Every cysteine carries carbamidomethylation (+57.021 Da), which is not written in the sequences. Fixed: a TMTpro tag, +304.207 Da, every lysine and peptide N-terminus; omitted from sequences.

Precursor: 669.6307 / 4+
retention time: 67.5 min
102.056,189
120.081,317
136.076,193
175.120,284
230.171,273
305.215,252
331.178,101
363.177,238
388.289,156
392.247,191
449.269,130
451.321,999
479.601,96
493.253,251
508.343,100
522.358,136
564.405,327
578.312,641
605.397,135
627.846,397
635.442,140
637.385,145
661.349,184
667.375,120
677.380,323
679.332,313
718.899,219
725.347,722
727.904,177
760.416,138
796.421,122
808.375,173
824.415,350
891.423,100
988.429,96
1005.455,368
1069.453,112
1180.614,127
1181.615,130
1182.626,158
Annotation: y1 = 451.321; b6^2 = 627.846; y2 = 564.405; b7^2 = 677.380; cleaved tag = 305.215; b8-18^2 = 718.899; a1 = 392.247; immonium E = 102.056; b8^2 = 727.904; y3 = 635.442
Proposed sequence: DATDDKVTVESAEAALK (good)
Monoisotopic mass: 2674.4847 Da | Precursor mass error: +3.4 ppm | Matched intensity: 33% | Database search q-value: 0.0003 | Stretches of unproven order: D1-K6, V9-A14
Likely interfering peptide: SGEM(ox)VINM(ox)EWGNFR (3+, m/z 669.32): y1 = 175.120; b2 = 449.269; y4 = 493.253; b3 = 578.312; y5 = 679.332; b4 = 725.347; y6 = 808.375; b5 = 824.415; y8 = 1069.453

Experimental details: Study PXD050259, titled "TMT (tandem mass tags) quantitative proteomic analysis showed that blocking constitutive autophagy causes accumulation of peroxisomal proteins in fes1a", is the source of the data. Species of origin: Arabidopsis thaliana. Sample conditions: material: seedlings; medium: MS solid medium. The digestion used trypsin. Tandem mass spectra were obtained on Q Exactive HF by means of HCD fragmentation.